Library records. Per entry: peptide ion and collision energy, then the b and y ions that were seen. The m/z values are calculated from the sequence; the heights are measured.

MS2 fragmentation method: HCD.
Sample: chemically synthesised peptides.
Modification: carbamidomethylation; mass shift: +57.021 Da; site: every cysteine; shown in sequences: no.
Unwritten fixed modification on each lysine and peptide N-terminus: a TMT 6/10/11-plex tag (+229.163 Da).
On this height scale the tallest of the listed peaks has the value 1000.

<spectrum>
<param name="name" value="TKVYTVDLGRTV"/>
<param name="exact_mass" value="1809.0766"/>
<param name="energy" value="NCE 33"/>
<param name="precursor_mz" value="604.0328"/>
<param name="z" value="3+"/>
<mz>633.379 545.341 475.807 394.276 526.331 575.865 660.367 689.921 718.432 860.484 219.134 344.742 740.440 1023.547 759.436 331.218 432.257 118.086 1122.615</mz>
<intensity>1000 520 150 130 130 90 60 60 60 60 50 50 40 40 30 20 20 10 10</intensity>
<ion>"b(7)²⁺" "y(5)" "b(4)²⁺" "b(3)²⁺" "b(5)²⁺" "b(6)²⁺" "y(6)" "b(8)²⁺" "b(9)²⁺" "y(8)" "y(2)" "b(2)²⁺" "y(11)²⁺" "y(9)" "y(7)" "b(1)" "y(4)" "y(1)" "y(10)"</ion>
</spectrum>

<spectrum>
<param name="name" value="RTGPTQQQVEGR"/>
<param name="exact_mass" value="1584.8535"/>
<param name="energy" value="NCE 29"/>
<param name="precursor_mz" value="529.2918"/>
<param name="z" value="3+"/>
<mz>677.867 232.140 563.812 716.369 613.346 706.378 588.310 460.251 499.783 175.119 361.183 435.753 844.427 272.674 371.724</mz>
<intensity>1000 450 170 160 150 110 90 80 80 60 50 50 40 20 20</intensity>
<ion>"b(10)²⁺" "y(2)" "b(8)²⁺" "y(6)" "b(9)²⁺" "b(11)²⁺" "y(5)" "y(4)" "b(7)²⁺" "y(1)" "y(3)" "b(6)²⁺" "y(7)" "b(3)²⁺" "b(5)²⁺"</ion>
</spectrum>

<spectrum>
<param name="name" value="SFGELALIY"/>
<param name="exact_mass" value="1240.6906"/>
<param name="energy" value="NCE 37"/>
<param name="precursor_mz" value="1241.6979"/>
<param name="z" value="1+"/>
<mz>650.335 834.456 763.419 947.540 317.202 521.292 464.271 1060.624</mz>
<intensity>1000 830 700 210 170 160 110 30</intensity>
<ion>"b(4)" "b(6)" "b(5)" "b(7)" "b(1)" "b(3)" "b(2)" "b(8)"</ion>
</spectrum>

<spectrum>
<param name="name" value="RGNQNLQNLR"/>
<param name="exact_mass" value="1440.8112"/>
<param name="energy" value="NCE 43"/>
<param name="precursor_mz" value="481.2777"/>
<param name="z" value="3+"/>
<mz>175.119 400.222 530.305 520.794 402.246 456.764 577.815 643.389 343.201 557.336 279.172 288.203 757.432 799.437 193.639 634.357 685.394 1056.554 885.490 912.521</mz>
<intensity>1000 720 420 370 290 280 280 260 230 200 140 130 110 110 80 60 60 60 30 30</intensity>
<ion>"y(1)" "b(5)²⁺" "y(4)" "b(7)²⁺" "y(3)" "b(6)²⁺" "b(8)²⁺" "y(5)" "b(4)²⁺" "b(3)" "b(3)²⁺" "y(2)" "y(6)" "b(5)" "b(1)²⁺" "b(9)²⁺" "b(4)" "y(9)" "y(7)" "b(6)"</ion>
</spectrum>

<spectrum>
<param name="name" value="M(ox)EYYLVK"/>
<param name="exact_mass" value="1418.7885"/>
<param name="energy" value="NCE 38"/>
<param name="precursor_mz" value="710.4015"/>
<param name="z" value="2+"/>
<mz>376.276 475.344 588.428 751.492 914.555 1043.597 506.248 377.206 832.375 669.312 945.459</mz>
<intensity>1000 540 450 370 240 200 110 100 80 70 70</intensity>
<ion>"y(1)" "y(2)" "y(3)" "y(4)" "y(5)" "y(6)" "b(2)" "b(1)" "b(4)" "b(3)" "b(5)"</ion>
</spectrum>